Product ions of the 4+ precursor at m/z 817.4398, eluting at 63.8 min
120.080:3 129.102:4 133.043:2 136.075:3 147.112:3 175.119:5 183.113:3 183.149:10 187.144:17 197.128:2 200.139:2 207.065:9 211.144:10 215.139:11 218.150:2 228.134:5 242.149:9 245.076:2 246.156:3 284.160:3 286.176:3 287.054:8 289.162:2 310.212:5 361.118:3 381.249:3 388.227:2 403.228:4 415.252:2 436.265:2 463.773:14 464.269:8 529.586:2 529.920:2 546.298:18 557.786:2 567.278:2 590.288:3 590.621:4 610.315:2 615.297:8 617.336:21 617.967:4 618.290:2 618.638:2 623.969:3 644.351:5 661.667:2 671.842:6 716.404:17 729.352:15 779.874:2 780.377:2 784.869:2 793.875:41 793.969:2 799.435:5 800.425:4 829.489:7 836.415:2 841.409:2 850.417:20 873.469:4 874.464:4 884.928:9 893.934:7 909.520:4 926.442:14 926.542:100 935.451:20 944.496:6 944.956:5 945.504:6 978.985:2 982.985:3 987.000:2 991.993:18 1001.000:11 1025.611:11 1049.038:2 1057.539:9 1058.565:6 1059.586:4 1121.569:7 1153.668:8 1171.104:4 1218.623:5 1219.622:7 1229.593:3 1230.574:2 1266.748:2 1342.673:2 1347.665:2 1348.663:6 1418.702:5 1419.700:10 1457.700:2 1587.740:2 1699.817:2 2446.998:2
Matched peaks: y9 = 926.542 | b15^2+ = 793.875 | y6 = 617.336 | b18-H2O^2+ = 935.451 | b16^2+ = 850.417 | b19-H2O^2+ = 991.993 | y5 = 546.298 | internal TL-CO = 187.144 | y7 = 716.404 | b14^2+ = 729.352 | y9^2+ = 463.773 | b19^2+ = 1001.000 | y10 = 1025.611 | internal TL = 215.139 | internal PL = 211.144 | internal PL-CO = 183.149 | b17-H2O^2+ = 884.928 | b20^2+ = 1057.539 | internal LQ = 242.149 | y11 = 1153.668 | b12^2+ = 615.297 | y8 = 829.489 | b21^2+ = 1121.569 | b17^2+ = 893.934 | b23^2+ = 1219.622 | b13^2+ = 671.842 | b3 = 228.134 | y1 = 175.119 | internal VPL = 310.212 | b22^2+ = 1171.104 | y9-NH3 = 909.520 | internal PLVA = 381.249 | b12 = 1229.593 | b15^3+ 13C = 529.920 | a3 = 200.139 | b15-H2O^2+ = 784.869 | b13 = 1342.673 | b16^3+ = 567.278 | b16 = 1699.817 | b11^2+ = 557.786 | internal VP = 197.128 | y12 = 1266.748 | b15^3+ = 529.586 | y3 = 388.227 | y8^2+ = 415.252 | internal ED = 245.076 | b16-H2O^2+ = 841.409 | b14 = 1457.700 | y2 = 289.162
Sequences that fit:
1. GGIVHPHTSVEDLDELSTLLQVPLVAGTVNR 99%
Mods: none | Calculated mass: 3265.7307 Da | Precursor mass error: -0.2 ppm | Matched intensity: 72% | Backbone bonds with an ion: 19 of 30 | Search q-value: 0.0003 | Measured neutral mass: 3265.730 Da | Order not shown by the fragments: G1-I3, V4-E11, T18-L19, G27-T28

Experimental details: Alkaline extraction (pH 12.5), acid precipitation (pH 4.5), resolubilization at pH 7.2, 3 kDa ultrafiltration; DTT/IAA, S-trap trypsin digestion; nanoLC C18 100-min gradient, Orbitrap Exploris 480 DDA. The digesting enzyme was trypsin. Instrument: Orbitrap Exploris 480 (fragmentation by HCD).